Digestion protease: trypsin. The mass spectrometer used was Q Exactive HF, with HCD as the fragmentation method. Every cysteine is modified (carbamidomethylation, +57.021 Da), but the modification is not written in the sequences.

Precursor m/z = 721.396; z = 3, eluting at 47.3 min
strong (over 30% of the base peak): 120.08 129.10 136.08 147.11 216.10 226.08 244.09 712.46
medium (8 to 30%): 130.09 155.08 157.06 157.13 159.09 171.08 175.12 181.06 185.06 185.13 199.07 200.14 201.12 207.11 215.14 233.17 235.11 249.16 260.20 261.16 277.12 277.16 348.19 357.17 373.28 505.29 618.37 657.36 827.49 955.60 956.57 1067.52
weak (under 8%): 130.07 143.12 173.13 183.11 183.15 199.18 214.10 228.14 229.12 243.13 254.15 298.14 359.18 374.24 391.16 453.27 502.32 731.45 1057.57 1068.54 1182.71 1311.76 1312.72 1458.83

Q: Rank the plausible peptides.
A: NEIAYLFENIKDPIELIK
Assignment confidence: secure, 99%
Lower-ranked matches: none

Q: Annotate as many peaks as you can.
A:
ion	m/z
imm. F	120.08
y1-H2O	129.10
y1-NH3	130.09
imm. Y	136.08
y1	147.11
internal-IA-CO	157.13
internal-IA	185.13
internal-NI-CO	200.14
internal-AY-CO	207.11
internal-EI-CO	215.14
a2	216.10
b2-H2O	226.08
internal-NI	228.14
internal-LF-CO	233.17
internal-AY	235.11
internal-EI	243.13
b2	244.09
internal-YL-CO	249.16
y2	260.20
internal-LF	261.16
internal-FE	277.12
internal-YL	277.16
internal-IAY	348.19
b3	357.17
y3	373.28
internal-PIEL	453.27
y4	502.32
y6	712.46
y7	827.49
y10	1182.71
y11	1311.76
y12	1458.83

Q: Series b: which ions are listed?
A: b2 and b3.

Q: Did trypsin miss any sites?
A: Missed cleavages: 1; C-terminal to K11.

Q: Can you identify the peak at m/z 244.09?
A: The peak at m/z 244.09 comes from b2, that is, the first 2 residues (NE), charge 1+.